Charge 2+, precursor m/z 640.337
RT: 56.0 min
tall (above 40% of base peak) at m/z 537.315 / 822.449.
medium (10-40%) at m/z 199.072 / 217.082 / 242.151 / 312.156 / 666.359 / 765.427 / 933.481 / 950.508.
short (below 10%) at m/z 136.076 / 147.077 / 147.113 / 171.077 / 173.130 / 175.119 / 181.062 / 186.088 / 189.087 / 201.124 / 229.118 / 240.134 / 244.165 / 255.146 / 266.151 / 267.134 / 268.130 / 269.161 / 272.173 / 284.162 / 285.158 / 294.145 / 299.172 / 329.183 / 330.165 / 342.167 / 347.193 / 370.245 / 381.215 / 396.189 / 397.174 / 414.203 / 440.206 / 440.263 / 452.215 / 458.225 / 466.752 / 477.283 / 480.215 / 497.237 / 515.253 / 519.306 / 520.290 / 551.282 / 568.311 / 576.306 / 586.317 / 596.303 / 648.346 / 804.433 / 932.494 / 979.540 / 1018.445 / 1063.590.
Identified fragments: 537.315 [y5], 822.449 [y8], 666.359 [y6], 950.508 [y9], 312.156 [b3-H2O], 933.481 [y9-NH3], 199.072 [b2-H2O], 765.427 [y7], 217.082 [b2], 242.151 [internal LQ], 497.237 [b5-H2O], 272.173 [y2], 466.752 [y9-H2O^2], 329.183 [internal SLQ], 266.151 [internal PPA], 520.290 [y5-NH3], 440.263 [y4], 648.346 [y6-H2O], 285.158 [internal QGV], 173.130 [internal SL-CO], 330.165 [b3], 186.088 [internal QG], 189.087 [a2], 201.124 [internal SL], 932.494 [y9-H2O], 175.119 [y1], 255.146 [y2-NH3], 1063.590 [y10], 596.303 [b6-H2O], 299.172 [internal LQG], 804.433 [y8-H2O], 229.118 [internal VE], 458.225 [b4]
First choice: ESLQGVEPPAPR, 0.99
Modified residues: none
Matched intensity: 83%
Bonds covered: 9 of 11
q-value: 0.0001
From protein: Angiotensin-converting enzyme (B9X255)
Residues: 484-495
Neutral mass: 1278.659 Da
Residues whose order the peaks leave open: E1-S2, P9-A10

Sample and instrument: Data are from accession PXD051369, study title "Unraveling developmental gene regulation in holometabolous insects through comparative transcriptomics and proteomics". The biological source of the sample is Bombyx mori. Conditions of this sample: material: whole animal; time: pupa, day 3 post-pupation; stage: pupa. Protease used: trypsin. Setup: Orbitrap Exploris 480, HCD.